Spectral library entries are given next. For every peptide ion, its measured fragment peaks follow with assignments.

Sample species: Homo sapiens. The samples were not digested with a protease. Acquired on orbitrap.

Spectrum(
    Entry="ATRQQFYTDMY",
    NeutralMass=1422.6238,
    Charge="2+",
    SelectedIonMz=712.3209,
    Mz=np.array([1111.518,136.076,1144.528,129.103,677.411,104.054,182.082,732.381,369.261,159.092,120.081,895.436,165.055,313.122,867.454,585.311,217.082,110.072,835.491,219.080,863.489,380.146,704.385,171.077,216.098,247.075,220.153,1242.542,341.267,283.145,996.479,1216.382,933.423,1243.561,362.139,187.144,814.403,968.505,101.072,215.140,1106.480,649.415,457.251,123.044,694.391,309.157,247.105,650.379,527.219,102.056,119.050,329.194,157.109,188.103,265.118,146.978,145.098,199.071,138.056,142.122,288.248,227.609,256.178,233.169]),
    i=np.array([999,607,432,369,340,312,284,266,257,222,216,170,168,143,141,130,127,116,116,98,94,89,77,76,76,66,66,58,47,46,38,34,34,33,33,33,33,32,30,30,29,29,29,27,27,27,26,25,24,24,24,22,22,20,20,20,20,18,18,17,17,17,17,17]),
    annotation=["b9+","imm Y","","","","imm M","y1+","b6+","","","imm F","b7+","","y2+","a7+","b5+","internal TD","","","internal DM-CO","","internal YTD","a6+","","","internal DM","","b10+","","","b8+","","","","","","","","imm Q","","","","b4+","","","","","","","","","b3+","","","internal YT","","a2+","internal TD-H2O","","","","","",""]
)
Assignment confidence: 0.99

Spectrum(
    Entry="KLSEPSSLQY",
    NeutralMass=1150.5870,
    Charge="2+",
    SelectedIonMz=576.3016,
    Mz=np.array([86.097,729.373,182.081,842.454,711.364,292.129,136.076,293.111,101.071,165.054,84.043,458.259,970.518,84.081,824.451,1151.596,242.149,247.107,310.140,129.102,971.504,367.199,694.342,814.464,624.336,642.344,201.123,219.702,513.264,440.248,347.182,952.511,173.129,272.125,357.216,254.114,385.210,356.189,120.080,129.066,88.210]),
    i=np.array([999,901,806,643,621,468,437,419,353,352,302,246,209,197,160,147,138,136,124,121,95,77,77,74,72,71,69,68,64,56,53,52,51,49,44,41,40,35,32,30,21]),
    annotation=["imm L/I","b7+","y1+","b8+","b7-H2O+","y2-H2O+","imm Y","y2-NH3+","imm Q","","imm E-H2O","b4+","b9+","imm K-NH3","b8-H2O+","precursor+","internal LQ","","y2+","","","","y6+","a8+","b6-H2O+","b6+","internal LS","","internal PSSLQ","b4-H2O+","","b9-H2O+","internal LS-CO","internal PSS","","internal PSS-H2O","internal PSSL","b7-H2O++","","",""]
)
Assignment confidence: 0.99